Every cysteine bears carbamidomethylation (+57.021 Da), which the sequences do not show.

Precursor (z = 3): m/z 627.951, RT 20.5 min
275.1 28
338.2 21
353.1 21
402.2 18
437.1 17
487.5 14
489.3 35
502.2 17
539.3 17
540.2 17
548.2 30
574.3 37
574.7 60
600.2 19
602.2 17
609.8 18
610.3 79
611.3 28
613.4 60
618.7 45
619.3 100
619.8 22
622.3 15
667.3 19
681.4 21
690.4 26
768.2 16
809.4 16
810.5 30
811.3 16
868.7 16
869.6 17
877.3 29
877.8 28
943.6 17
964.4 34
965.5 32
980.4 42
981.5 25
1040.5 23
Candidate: KQEDTPEDEEAAHSAPK (confidence 99%)
Share of listed intensity explained: 25%; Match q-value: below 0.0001; Protein match: GDT1 family protein (AB1Y20_001253, A0AB34K929); Residues: 148-164; Residues whose order the peaks leave open: Q2-T5, P6-D8, S14-K17
Identified fragments: y(4) (402.2), y(5) (539.3), b(5) (602.2), y(6) (610.3), y(6) 13C (611.3), p-H2O 3+ (622.3), y(7) (681.4), y(8) (810.5), b(16) 2+ or y(16)-H2O 2+ (868.7), y(16) 2+ (877.3), b(8) (943.6)

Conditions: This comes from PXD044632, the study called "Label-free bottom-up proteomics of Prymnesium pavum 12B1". Sample source (organism): Prymnesium parvum. The sample: strain: 12B1; material: lyophilized cell pellet; extract: tryptic peptides (urea/SDS lysate). The peptides result from digestion with trypsin. The mass spectrometer used was Orbitrap Fusion, with CID as the fragmentation method. MS2 resolution: low (0.5 m/z tolerance).